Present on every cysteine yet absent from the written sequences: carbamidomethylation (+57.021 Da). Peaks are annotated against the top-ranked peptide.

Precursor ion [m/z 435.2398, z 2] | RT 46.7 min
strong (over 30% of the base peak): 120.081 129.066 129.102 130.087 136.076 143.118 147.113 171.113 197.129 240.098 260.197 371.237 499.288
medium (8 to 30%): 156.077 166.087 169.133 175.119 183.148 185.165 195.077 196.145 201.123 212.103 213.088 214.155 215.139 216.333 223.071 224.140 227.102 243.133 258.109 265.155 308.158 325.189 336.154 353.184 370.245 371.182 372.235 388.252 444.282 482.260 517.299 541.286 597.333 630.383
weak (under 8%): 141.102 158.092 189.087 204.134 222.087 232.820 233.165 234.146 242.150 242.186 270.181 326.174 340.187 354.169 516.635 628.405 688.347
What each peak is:
129.102	y1-H2O
130.087	y1-NH3
147.113	y1
212.103	a2
222.087	b2-H2O
223.071	b2-NH3
240.098	b2
242.186	y2-H2O
260.197	y2
325.189	a3
336.154	b3-NH3
353.184	b3
370.245	y3-H2O
388.252	y3
499.288	y4-H2O
517.299	y4
630.383	y5
Rank 1: (-17.03)-QQLEQIK
Chance of being right: 70%
Alternatives: (-17.03)-QQLEQLK - 30%
Leucine and isoleucine cannot be told apart here.
Observed mass: 868.465 Da

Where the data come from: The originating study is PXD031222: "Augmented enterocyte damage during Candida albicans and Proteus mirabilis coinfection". Species in the dataset: Candida albicans and Proteus mirabilis HI4320. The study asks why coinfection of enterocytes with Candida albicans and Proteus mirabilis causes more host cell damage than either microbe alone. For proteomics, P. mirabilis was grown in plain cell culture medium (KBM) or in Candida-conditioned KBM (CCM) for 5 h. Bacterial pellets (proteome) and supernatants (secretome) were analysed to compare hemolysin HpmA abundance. Protease used: trypsin. Acquisition was done on Q Exactive HF.